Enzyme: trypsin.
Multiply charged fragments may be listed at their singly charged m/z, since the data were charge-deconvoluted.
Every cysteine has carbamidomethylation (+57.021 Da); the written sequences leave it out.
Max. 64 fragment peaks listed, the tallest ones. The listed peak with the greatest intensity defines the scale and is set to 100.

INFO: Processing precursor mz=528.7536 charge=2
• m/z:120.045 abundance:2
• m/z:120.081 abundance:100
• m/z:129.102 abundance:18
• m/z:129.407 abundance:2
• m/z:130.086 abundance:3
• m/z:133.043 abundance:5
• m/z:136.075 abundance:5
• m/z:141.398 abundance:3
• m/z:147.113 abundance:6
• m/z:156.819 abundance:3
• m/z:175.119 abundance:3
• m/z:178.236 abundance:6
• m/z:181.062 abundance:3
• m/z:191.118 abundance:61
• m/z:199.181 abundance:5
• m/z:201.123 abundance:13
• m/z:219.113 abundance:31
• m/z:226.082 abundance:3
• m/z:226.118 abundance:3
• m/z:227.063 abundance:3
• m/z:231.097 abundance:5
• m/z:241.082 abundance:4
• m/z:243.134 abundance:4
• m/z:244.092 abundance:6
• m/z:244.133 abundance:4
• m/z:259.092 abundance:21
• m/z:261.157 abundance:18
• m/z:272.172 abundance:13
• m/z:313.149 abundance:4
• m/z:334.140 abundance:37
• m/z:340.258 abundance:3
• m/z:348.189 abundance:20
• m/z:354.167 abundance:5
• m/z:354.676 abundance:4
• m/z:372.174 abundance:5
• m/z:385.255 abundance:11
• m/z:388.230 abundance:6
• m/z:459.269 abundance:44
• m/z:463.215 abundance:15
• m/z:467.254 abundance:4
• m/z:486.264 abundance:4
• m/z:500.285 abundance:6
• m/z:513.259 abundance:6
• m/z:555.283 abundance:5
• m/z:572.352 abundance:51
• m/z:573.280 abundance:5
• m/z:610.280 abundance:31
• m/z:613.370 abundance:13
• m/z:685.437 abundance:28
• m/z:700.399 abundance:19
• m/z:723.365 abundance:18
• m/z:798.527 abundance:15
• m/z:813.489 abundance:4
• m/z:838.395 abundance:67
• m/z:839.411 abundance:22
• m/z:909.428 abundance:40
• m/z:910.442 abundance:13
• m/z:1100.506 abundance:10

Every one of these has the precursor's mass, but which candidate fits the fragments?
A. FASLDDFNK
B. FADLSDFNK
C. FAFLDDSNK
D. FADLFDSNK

Option D. Ion types: b and y; matched: 5 for A, 8 for B, 7 for C and 10 for D.

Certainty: near certain, 99%
Assigned peaks:
  120.081 imm F
  129.102 y1-H2O
  130.086 y1-NH3
  147.113 y1
  191.118 a2
  219.113 b2
  244.133 y2-NH3
  261.157 y2
  334.140 b3
  348.189 y3
  463.215 y4
  610.280 y5
  723.365 y6
  838.395 y7
  909.428 y8